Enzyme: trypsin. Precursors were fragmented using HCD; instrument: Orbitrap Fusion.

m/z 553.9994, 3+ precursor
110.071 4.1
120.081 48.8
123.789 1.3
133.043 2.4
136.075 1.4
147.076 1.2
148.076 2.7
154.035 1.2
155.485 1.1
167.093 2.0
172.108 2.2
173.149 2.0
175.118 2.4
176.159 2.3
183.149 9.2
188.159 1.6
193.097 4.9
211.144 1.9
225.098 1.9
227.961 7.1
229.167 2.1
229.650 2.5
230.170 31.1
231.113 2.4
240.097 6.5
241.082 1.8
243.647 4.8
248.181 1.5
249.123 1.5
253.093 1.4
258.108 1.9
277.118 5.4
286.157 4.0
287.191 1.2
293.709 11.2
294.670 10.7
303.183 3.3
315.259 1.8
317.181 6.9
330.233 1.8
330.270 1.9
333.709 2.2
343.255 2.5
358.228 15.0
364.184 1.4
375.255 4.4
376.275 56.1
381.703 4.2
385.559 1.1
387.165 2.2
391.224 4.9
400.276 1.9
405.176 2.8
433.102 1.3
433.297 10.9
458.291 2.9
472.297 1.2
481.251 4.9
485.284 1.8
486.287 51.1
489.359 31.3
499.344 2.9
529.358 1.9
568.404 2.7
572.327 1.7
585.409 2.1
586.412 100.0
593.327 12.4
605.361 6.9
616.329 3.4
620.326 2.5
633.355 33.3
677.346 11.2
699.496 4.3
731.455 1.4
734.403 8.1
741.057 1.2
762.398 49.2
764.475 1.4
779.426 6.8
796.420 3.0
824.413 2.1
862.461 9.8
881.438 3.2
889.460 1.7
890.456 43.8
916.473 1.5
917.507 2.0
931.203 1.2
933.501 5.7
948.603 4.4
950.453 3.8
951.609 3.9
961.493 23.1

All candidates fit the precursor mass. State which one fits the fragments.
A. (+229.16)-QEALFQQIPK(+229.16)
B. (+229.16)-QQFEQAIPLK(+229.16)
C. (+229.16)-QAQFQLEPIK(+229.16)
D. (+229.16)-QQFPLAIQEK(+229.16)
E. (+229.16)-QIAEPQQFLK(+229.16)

Choice B ((+229.16)-QQFEQAIPLK(+229.16)). Matched b and y ions: 4 for A, 11 for B, 5 for C, 4 for D and 4 for E.

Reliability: 99%
Explained peaks: 120.081 imm. F, 183.149 int IP-28, 211.144 int IP, 230.170 whole tag, 240.097 int EQ-18, 249.123 int FE-28, 258.108 int EQ, 277.118 int FE, 293.709 y3^2+, 330.233 a1, 358.228 b1, 376.275 y1, 387.165 int QFE-18, 405.176 int QFE, 458.291 a2, 486.287 b2, 489.359 y2, 568.404 y3-18, 586.412 y3, 605.361 a3, 616.329 b3-17, 633.355 b3, 699.496 y4, 734.403 a4, 762.398 b4, 862.461 a5, 890.456 b5, 933.501 a6, 961.493 b6